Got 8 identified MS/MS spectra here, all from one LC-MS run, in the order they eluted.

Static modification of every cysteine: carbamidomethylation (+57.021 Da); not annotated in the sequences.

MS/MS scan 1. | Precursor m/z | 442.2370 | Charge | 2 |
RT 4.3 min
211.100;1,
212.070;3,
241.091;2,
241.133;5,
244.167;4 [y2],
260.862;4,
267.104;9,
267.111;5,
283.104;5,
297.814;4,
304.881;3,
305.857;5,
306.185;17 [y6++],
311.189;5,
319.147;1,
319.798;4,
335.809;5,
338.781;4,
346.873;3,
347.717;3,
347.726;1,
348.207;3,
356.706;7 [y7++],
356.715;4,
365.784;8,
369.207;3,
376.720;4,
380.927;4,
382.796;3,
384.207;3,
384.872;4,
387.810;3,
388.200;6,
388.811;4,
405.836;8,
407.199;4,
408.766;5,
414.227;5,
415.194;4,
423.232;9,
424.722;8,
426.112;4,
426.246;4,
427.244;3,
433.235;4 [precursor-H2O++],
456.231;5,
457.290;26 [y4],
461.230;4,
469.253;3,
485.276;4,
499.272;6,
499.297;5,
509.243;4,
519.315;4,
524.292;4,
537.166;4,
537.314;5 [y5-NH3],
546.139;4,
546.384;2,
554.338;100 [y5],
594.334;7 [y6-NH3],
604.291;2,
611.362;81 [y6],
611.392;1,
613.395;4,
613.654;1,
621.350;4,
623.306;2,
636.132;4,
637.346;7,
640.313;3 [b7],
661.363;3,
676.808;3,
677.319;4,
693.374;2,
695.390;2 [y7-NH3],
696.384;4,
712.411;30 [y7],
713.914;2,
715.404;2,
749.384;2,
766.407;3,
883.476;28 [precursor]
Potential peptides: {"GNTGPGRPK": "90%"}
Precursor error: -8.7 ppm
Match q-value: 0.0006
Protein: GTPase Der (der, A0A0H3CA55)
Neutral mass: 882.459 Da
Order not fixed by the main ion series: G1-N2, G6-R7, P8-K9

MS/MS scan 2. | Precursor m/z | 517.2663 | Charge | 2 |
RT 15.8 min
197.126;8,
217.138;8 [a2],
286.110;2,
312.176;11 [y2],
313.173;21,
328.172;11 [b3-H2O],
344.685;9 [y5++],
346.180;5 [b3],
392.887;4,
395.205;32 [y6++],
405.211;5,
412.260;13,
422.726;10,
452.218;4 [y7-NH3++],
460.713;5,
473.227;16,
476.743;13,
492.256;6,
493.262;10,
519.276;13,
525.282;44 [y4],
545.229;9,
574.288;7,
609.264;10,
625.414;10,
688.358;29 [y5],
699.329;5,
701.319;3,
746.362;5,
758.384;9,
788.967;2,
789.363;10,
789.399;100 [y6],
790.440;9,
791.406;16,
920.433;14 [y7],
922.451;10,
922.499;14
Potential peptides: {"LMTYNVHR": "99%"}
Precursor error: +0.5 ppm
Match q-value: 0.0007
Protein: Endonuclease/exonuclease/phosphatase family protein (CCNA_00557, A0A0H3C408)
Neutral mass: 1032.518 Da
Order not fixed by the main ion series: N5-V6, H7-R8

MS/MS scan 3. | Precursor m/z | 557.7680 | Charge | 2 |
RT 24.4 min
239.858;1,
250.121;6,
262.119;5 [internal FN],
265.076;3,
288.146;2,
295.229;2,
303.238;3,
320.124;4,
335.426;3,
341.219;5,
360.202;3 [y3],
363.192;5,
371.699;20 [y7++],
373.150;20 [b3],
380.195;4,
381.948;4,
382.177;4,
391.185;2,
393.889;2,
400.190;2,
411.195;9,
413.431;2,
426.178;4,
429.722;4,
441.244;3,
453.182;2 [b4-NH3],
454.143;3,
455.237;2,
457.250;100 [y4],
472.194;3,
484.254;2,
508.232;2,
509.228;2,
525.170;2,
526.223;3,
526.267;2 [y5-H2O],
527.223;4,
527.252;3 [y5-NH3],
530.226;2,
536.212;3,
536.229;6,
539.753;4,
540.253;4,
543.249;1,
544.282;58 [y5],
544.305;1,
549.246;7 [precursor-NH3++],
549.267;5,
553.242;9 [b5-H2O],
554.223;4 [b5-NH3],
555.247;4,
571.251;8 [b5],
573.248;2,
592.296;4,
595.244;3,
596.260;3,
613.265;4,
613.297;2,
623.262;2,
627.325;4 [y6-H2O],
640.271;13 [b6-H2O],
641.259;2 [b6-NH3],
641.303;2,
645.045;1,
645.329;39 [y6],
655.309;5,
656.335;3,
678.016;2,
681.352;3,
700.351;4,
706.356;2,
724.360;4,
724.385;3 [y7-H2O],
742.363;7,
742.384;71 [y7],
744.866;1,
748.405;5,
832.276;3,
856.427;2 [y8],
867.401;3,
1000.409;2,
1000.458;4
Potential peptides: {"(-17.03)-QFNPTSPGQR": "99%"}
Precursor error: +1.0 ppm
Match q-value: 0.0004
Protein: Large ribosomal subunit protein uL2 (rplB, B8H4D7)
Neutral mass: 1113.521 Da
Order not fixed by the main ion series: Q1-F2, G8-R10

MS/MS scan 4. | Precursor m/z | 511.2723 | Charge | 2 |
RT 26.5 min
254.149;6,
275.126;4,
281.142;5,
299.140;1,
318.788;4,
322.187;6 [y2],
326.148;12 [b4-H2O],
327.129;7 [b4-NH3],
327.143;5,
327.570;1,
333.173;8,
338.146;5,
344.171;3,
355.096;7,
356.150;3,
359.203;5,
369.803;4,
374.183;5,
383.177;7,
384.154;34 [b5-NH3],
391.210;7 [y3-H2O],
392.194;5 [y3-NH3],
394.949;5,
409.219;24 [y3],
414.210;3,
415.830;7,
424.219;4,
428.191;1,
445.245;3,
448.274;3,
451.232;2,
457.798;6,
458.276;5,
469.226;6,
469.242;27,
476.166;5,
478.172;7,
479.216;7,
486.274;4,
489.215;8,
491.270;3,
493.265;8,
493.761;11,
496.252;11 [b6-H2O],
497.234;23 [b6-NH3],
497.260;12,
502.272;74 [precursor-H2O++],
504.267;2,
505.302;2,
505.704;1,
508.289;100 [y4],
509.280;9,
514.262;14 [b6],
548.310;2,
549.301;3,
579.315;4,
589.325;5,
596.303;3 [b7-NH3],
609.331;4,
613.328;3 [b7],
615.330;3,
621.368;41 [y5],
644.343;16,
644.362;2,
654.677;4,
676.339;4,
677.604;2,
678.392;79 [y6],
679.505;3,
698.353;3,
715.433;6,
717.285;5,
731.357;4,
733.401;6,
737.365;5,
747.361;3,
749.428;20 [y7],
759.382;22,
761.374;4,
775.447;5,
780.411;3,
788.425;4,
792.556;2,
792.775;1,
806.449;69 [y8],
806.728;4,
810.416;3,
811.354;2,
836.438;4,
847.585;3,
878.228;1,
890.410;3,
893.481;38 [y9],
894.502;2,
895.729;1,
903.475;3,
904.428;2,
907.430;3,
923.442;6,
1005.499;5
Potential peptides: {"QSGAGLVSFR": "99%"}
Precursor error: -5.1 ppm
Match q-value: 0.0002
Protein: TonB-dependent receptor (CCNA_01051, A0A0H3C6D0)
Neutral mass: 1020.530 Da
Order not fixed by the main ion series: F9-R10

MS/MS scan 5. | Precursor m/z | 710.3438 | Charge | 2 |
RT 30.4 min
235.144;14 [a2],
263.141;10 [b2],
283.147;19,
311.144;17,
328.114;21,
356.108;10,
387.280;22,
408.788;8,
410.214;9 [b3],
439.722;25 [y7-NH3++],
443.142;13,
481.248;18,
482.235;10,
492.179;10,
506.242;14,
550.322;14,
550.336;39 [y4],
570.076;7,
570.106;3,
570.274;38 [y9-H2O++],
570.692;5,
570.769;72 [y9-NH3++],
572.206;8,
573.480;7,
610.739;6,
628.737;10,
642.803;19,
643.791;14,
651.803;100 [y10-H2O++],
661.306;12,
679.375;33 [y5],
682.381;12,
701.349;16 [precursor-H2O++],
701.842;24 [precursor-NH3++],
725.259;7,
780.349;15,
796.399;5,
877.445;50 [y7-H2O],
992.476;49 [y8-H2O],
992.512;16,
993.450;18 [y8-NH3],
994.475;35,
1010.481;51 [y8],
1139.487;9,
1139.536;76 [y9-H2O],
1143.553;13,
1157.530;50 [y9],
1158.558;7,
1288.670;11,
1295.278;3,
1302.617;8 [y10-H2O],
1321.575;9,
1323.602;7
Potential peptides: {"VYFDTDEYVIR": "90%"}
Precursor error: +0.9 ppm
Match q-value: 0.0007
Protein: Peptidoglycan-associated lipoprotein (pal, A0A0H3CC28)
Neutral mass: 1418.673 Da
Order not fixed by the main ion series: V1-Y2, D4-D6, Y8-R11

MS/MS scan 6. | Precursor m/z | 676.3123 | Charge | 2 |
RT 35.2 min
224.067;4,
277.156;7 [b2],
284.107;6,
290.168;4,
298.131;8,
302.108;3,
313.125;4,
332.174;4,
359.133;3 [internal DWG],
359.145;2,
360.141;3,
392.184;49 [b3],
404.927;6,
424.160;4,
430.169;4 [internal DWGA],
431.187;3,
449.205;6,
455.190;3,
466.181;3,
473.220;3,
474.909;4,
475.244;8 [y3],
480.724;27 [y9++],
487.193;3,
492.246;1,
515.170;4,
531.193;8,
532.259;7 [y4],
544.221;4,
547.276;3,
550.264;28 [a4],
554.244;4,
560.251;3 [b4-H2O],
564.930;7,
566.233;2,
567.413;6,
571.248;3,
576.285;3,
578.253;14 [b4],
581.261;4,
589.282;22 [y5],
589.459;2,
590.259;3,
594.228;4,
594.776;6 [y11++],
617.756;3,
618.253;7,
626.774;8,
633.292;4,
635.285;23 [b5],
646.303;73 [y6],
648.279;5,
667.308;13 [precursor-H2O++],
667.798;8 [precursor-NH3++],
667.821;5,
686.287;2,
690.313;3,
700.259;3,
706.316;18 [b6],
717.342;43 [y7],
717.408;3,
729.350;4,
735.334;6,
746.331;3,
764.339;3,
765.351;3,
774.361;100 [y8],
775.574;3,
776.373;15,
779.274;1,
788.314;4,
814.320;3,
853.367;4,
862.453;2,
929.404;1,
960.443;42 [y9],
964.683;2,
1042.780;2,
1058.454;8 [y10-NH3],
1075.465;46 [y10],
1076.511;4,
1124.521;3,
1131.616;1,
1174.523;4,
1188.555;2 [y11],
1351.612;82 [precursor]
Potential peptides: {"YLDWGAGGGWNR": "99%"}
Precursor error: -0.4 ppm
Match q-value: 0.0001
Protein: Methyltransferase (CCNA_01748, A0A0H3C8W5)
Neutral mass: 1350.610 Da
Order not fixed by the main ion series: W10-R12

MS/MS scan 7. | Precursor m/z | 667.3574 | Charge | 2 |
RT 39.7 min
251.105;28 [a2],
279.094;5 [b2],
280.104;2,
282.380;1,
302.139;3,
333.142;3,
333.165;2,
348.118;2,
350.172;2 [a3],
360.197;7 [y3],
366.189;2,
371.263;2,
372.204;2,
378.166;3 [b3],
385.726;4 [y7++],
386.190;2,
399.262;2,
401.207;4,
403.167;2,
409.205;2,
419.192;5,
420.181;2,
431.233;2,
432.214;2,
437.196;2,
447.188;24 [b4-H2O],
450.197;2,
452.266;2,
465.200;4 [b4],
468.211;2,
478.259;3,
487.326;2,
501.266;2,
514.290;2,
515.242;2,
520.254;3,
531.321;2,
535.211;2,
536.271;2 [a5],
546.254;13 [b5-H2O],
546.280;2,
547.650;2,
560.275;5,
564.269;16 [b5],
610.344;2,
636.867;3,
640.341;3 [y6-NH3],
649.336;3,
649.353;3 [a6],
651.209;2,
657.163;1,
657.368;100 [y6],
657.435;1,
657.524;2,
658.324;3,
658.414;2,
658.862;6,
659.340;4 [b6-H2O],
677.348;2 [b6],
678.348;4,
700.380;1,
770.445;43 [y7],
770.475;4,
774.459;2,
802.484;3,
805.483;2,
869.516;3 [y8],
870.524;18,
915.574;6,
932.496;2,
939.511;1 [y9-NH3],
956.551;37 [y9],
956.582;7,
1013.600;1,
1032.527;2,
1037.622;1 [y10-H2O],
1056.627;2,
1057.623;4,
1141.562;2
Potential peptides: {"DYVSVLPSLNAR": "99%"}
Precursor error: -2.6 ppm
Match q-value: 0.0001
Protein: TonB-dependent receptor (CCNA_00827, A0A0H3C7W6)
Neutral mass: 1332.700 Da
Order not fixed by the main ion series: D1-Y2, P7-L9, N10-R12

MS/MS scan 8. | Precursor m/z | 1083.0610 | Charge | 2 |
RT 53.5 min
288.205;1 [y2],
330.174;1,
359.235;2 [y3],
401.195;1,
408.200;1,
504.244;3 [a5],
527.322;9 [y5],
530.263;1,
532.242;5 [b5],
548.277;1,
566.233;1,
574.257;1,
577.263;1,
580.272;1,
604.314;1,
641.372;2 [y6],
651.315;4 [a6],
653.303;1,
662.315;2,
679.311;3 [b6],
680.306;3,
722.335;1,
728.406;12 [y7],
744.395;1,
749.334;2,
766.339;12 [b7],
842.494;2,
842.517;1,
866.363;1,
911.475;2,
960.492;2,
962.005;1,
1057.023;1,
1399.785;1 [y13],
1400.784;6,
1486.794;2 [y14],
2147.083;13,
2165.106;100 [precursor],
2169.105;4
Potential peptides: {"MLTDAFSPSNFLISNPAALR": "90%"}
Precursor error: +4.0 ppm
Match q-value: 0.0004
Protein: Poly(3-hydroxyalkanoate) polymerase (CCNA_01444, A0A0H3C9D4)
Neutral mass: 2164.107 Da
Order not fixed by the main ion series: M1-A5, P8-I13, P16-A17, L19-R20

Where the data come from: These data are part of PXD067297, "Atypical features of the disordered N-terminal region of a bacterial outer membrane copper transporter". The sample under study is from Caulobacter vibrioides NA1000. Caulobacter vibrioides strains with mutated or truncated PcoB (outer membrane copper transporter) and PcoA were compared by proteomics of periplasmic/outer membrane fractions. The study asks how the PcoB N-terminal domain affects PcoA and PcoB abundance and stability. The sample: strain: NA1000; medium: PYE. The proteins were cleaved with trypsin. Data were collected on timsTOF Pro.